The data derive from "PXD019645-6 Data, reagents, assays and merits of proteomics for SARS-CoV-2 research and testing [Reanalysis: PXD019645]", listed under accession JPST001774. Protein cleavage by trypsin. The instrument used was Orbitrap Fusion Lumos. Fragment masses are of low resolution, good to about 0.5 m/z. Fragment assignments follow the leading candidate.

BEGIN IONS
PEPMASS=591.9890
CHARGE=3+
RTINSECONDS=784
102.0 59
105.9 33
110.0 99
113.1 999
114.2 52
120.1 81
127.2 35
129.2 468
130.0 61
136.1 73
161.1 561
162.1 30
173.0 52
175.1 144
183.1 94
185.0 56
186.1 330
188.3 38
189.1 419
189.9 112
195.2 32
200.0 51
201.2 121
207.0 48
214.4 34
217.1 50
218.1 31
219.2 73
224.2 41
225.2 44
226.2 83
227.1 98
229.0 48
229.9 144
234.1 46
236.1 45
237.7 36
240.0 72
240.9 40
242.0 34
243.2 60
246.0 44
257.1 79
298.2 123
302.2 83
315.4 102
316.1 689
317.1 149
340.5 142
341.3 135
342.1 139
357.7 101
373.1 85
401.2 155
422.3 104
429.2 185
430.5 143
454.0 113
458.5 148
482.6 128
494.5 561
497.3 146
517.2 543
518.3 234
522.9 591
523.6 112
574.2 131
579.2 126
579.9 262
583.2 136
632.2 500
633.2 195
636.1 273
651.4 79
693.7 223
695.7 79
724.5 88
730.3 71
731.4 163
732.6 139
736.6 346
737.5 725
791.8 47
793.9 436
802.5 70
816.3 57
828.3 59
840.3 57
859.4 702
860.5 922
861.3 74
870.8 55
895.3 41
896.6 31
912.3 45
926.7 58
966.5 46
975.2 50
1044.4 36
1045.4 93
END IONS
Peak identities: 175.1 -> y1, 517.2 -> y4, 632.2 -> y5, 731.4 -> y6, 802.5 -> y7, 859.4 -> y8, 430.5 -> y8 2+, 494.5 -> y9 2+, 1044.4 -> y10, 522.9 -> y10 2+, 579.2 -> y11 2+, 636.1 -> y12 2+, 736.6 -> y14 2+, 793.9 -> y15 2+, 189.1 -> b2, 302.2 -> b3, 730.3 -> b7, 458.5 -> b9 2+, 161.1 -> a2, 693.7 -> y13 2+ or b14 2+, 518.3 -> y4 iso1, 633.2 -> y5 iso1
Plausible peptides:
#1 GMISDLLGKGAVDQLTR - 99%
Modified residues: none | Precursor mass error: -0.2 ppm | Backbone bonds with an ion: 12 of 16 | Neutral mass: 1772.945 Da